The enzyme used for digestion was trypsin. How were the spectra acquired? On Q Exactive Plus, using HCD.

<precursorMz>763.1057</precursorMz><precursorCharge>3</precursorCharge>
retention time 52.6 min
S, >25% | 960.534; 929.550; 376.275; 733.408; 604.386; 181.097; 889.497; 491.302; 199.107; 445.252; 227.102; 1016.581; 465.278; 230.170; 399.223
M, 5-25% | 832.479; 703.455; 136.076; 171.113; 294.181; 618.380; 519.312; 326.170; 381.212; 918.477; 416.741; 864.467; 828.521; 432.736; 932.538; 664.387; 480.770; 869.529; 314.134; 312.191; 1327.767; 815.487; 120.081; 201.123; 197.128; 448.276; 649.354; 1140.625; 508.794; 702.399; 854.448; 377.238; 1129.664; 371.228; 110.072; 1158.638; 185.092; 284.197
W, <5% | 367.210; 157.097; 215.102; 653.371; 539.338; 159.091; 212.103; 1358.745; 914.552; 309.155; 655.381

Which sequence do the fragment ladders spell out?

The neutral mass calculated from the precursor m/z 763.1057 and charge 3+ is 2286.295 Da.

y ladder, read from the C-terminal end, beginning with water plus a proton (19.018):
y1 376.275: +357.257 = K(+229.16)
y2 491.302: +115.027 = D
y3 604.386: +113.084 = L/I
y4 703.455: +99.069 = V
y6 929.550: +226.095 = a gap, perhaps E + P
y7 1016.581: +87.031 = S
y8 1129.664: +113.083 = L/I
y10 1327.767: +198.103 = a gap, perhaps P + T
From the final y ion to the whole peptide (MH+): 959.54 = an unread stretch

Take a proton (1.007) as the start and read the b series from the N-terminus:
b1 377.238: +376.231 = F with the terminal +229.16
b2 448.276: +71.038 = A
b3 519.312: +71.036 = A
b4 618.380: +99.068 = V
b5 733.408: +115.028 = D
b6 832.479: +99.071 = V
b7 889.497: +57.018 = G
b8 960.534: +71.037 = A
b10 1158.638: +198.104 = a gap, perhaps P + T
b12 1358.745: +200.107 = a gap, perhaps L/I + S, or T + V

These singly charged ions give only part of the sequence: [+229.1629]-FAAVDVGA<gap 198.104>LS<gap 226.095>VLDK[+229.1629]. L stands for leucine or isoleucine, which have the same mass.

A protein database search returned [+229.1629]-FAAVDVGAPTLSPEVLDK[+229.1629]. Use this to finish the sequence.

The gap of 198.104 is PT, calculated 198.100.
The gap of 226.095 is PE, calculated 226.095.
Total: 2286.288 Da calculated, 2286.295 Da from the precursor.

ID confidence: near certain, 99%
Labelled peaks: 120.08: immonium F, 157.10: VG internal, 171.11: AV internal, 181.10: PT-H2O internal, 185.09: SP internal, 199.11: PT internal, 201.12: LS internal, 215.10: VD internal, 227.10: PE internal, 230.17: whole tag, 294.18: y3-NH3++, 312.19: PTL internal, 314.13: SPE internal, 326.17: PEV internal, 376.28: y1, 377.24: b1, 399.22: PTLS internal, 448.28: b2, 465.28: y6++, 491.30: y2, 508.79: y7++, 519.31: b3, 604.39: y3, 618.38: b4, 655.38: y10-H2O++, 664.39: y10++, 703.46: y4, 733.41: b5, 832.48: b6, 889.50: b7, 929.55: y6, 932.54: a8, 960.53: b8, 1016.58: y7, 1129.66: y8, 1140.63: b10-H2O, 1158.64: b10, 1327.77: y10, 1358.75: b12